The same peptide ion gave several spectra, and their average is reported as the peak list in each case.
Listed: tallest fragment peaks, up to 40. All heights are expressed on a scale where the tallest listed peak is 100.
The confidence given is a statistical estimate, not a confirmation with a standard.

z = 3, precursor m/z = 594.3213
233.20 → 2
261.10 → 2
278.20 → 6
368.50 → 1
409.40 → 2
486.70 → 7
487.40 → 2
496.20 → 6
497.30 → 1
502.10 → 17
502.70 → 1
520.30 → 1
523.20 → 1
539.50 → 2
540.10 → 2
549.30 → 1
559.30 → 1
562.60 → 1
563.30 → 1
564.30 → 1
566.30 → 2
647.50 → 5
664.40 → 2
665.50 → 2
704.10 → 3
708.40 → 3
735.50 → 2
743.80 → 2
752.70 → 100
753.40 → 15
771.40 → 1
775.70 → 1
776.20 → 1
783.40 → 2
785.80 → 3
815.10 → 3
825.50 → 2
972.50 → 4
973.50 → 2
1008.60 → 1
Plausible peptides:
  YNPLTGQWILVSPHR [0.90]
PTMs: none
Chemical formula: C83H125N23O21
Calculated mass: 1779.9420 Da
Intensity explained: 67%
Cleavages seen: 6 of 14
From protein: Galactose-1-phosphate uridylyltransferase (galT, P09148)
Labelled peaks:
b2 278.20
y4 496.20
y4 13C 497.30
y13 3+ 502.10
y11 2+ 647.50
y12 2+ 704.10
y6 708.40
b13 2+ 735.50
y13 2+ 752.70

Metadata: The sample analysed here came from Escherichia coli. Fragmentation mode: CID. Expect fragment mass errors of up to 0.5 m/z.